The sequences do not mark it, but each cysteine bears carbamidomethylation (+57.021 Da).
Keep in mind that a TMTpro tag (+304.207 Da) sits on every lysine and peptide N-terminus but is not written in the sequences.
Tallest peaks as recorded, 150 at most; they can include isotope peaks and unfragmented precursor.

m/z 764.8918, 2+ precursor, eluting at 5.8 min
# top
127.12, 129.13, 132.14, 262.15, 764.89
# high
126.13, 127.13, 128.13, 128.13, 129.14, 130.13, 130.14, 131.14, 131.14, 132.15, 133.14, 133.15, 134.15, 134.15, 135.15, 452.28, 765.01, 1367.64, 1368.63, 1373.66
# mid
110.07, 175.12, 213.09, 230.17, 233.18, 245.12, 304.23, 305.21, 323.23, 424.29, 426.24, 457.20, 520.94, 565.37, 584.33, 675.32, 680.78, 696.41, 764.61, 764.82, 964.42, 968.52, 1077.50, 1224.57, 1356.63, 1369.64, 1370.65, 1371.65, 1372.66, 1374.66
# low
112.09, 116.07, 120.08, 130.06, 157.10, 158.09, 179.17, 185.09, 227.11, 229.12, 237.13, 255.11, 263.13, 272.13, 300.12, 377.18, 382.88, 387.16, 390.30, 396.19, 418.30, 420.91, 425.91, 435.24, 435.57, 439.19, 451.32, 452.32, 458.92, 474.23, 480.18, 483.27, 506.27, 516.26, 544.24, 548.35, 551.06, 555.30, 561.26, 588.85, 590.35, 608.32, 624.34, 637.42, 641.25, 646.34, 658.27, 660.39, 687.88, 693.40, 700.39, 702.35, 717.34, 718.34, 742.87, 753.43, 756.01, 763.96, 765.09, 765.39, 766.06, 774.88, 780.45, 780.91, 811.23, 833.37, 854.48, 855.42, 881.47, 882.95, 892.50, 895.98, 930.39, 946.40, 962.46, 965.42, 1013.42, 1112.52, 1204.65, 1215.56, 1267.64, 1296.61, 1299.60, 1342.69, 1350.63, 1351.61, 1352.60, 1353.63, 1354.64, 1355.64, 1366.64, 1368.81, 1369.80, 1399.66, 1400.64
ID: FLMGTNSPDSR
Match probability: 99%
Monoisotopic mass: 1527.7676 Da; Matched intensity: 71%; Cleavages seen: 10 of 10; Protein: Inactive C-alpha-formylglycine-generating enzyme 2 (SUMF2, Q8NBJ7); Protein positions: 38-48; Residues whose order the peaks leave open: none
Interpreted peaks: 175.12 (y1); 262.15 (y2); 377.18 (y3); 474.23 (y4); 561.26 (y5); 833.37 (y8); 964.42 (y9); 1077.50 (y10); 452.28 (b1); 565.37 (b2); 696.41 (b3); 753.43 (b4); 854.48 (b5); 968.52 (b6); 1267.64 (b9); 158.09 (y1-NH3); 245.12 (y2-NH3); 457.20 (y4-NH3); 544.24 (y5-NH3); 658.27 (y6-NH3); 946.40 (y9-H2O); 424.29 (a1); 764.89 (precursor^2+); 157.10 (int. SP-CO); 185.09 (int. SP); 213.09 (int. PD); 300.12 (int. SPD); 112.09 (imm. R-NH3); 120.08 (imm. F); 305.21 (tag ion); 126.13 (reporter ion); 127.12 (reporter ion); 127.13 (reporter ion); 128.13 (reporter ion); 128.13 (reporter ion); 129.13 (reporter ion); 129.14 (reporter ion); 130.13 (reporter ion); 130.14 (reporter ion); 131.14 (reporter ion); 131.14 (reporter ion); 132.14 (reporter ion); 132.15 (reporter ion); 133.14 (reporter ion); 133.15 (reporter ion); 134.15 (reporter ion); 134.15 (reporter ion); 135.15 (reporter ion); 765.39 (precursor^2+ isotope); 965.42 (y9 isotope)

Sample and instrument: Origin (species): Homo sapiens. Conditions of this sample: run type: fraction series; material: spinal cord tissue; extract: high-pH reversed-phase peptide fraction; fraction: 05. Protein digestion was performed with trypsin. Fragment spectra were generated by HCD and measured on Orbitrap Astral.